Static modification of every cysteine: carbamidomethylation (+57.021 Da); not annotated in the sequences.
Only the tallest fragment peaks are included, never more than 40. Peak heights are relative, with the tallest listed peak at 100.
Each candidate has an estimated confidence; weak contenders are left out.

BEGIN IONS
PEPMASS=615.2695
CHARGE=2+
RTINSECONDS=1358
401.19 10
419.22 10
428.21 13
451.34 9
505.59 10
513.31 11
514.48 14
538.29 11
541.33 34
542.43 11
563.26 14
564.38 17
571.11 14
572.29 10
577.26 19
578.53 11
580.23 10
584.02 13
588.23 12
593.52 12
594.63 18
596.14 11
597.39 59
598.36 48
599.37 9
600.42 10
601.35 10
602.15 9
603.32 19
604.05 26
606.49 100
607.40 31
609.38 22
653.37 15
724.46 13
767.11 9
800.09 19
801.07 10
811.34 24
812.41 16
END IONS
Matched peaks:
- 451.34: y3
- 538.29: y4
- 653.37: y5
- 724.46: y6
- 811.34: y7
- 514.48: y9^2+
- 419.22: b4
- 577.26: b6
- 401.19: b4-H2O
- 606.49: p-H2O^2+
- 812.41: y7 isotope
Potential peptides:
* SDSESADSLYR 99%
Modified residues: none; Elemental formula: C49H76N14O23; Monoisotopic mass: 1228.5208 Da; Observed mass: 1228.524 Da; Cleavage: one end was not made by the enzyme

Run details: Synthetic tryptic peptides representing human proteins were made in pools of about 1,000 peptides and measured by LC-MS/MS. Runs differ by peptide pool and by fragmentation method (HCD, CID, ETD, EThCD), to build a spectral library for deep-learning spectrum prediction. Recorded for this sample: run type: standard; material: synthetic tryptic peptide pool. The spectra come from Orbitrap Fusion ETD, and fragmentation was by CID. Fragments were measured at unit resolution, so match them within 0.5 m/z. Material: synthetic peptides.